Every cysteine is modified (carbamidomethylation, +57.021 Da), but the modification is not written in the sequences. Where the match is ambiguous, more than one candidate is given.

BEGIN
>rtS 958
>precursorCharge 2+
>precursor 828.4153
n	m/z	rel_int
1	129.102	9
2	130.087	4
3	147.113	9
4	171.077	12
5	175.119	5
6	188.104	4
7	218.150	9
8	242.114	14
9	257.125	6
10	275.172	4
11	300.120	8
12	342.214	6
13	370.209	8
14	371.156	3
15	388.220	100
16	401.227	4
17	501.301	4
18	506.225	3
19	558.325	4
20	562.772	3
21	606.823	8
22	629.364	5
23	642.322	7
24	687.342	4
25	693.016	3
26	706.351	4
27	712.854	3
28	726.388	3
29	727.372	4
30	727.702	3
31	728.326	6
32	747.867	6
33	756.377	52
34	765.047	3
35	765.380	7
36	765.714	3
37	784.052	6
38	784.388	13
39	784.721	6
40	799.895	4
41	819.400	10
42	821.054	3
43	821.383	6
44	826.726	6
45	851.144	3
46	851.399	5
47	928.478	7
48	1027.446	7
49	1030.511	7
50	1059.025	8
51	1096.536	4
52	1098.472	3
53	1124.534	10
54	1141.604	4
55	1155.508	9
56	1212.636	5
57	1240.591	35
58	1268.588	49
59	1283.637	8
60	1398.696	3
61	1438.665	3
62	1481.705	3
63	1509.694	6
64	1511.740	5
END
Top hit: no peptide assigned
Precursor neutral mass: 1654.816 Da

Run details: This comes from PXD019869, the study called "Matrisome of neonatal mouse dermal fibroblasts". Organism: Mus musculus. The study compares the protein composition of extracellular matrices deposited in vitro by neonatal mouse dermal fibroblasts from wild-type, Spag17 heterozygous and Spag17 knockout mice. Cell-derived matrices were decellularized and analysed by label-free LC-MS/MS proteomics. Sample conditions: material: extracellular matrix deposited by neonatal dermal fibroblasts; genotype: wild type; extract: decellularized matrix, urea solubilized, deglycosylated, Lys-C/trypsin digest. Protease for the digest: trypsin. The spectra were recorded on LTQ Orbitrap Velos.